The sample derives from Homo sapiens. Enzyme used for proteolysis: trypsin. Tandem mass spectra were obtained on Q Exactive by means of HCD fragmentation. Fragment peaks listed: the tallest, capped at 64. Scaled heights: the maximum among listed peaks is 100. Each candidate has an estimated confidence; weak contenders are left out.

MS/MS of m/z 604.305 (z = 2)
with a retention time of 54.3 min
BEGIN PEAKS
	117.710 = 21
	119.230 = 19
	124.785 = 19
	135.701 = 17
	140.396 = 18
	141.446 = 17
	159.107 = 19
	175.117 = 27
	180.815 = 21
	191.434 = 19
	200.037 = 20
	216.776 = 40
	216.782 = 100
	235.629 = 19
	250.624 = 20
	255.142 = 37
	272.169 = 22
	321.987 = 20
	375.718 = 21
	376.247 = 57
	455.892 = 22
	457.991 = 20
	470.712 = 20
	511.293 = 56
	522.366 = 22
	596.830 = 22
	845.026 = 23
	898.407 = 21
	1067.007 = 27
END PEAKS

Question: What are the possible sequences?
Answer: [+304.2071]-APGS[+79.9663]PAAPR
Reliability: 0.99

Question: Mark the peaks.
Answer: 175.12 is y1, 255.14 is y2-NH3, 272.17 is y2, 376.25 is b1, 511.29 is y5

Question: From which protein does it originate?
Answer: Neural proliferation differentiation and control protein 1 (NPDC1, Q9NQX5), residues 226 to 234.

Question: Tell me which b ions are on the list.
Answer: b1.